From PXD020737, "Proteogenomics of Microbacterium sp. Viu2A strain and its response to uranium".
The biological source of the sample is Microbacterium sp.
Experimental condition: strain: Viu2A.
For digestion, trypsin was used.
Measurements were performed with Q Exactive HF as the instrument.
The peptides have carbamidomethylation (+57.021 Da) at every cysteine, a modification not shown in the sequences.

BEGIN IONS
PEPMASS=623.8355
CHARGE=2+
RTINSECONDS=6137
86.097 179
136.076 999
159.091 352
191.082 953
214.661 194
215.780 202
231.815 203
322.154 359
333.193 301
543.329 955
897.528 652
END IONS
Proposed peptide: YWGSPIPIWK
Est. probability: 90%
Mass error: +1.5 ppm | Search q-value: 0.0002 | Protein: Isoleucine--tRNA ligase (ileS, A0A4Y4B5N8) | Neutral mass: 1245.656 Da | Residues the ladder does not order: Y1-W2, G3-I6, P7-I8, W9-K10
Explained peaks: 333.193 (y2 +WK) | 543.329 (y4 +PI) | 897.528 (y8) | 322.154 (a2) | 86.097 (immonium L/I) | 136.076 (immonium Y) | 159.091 (immonium W)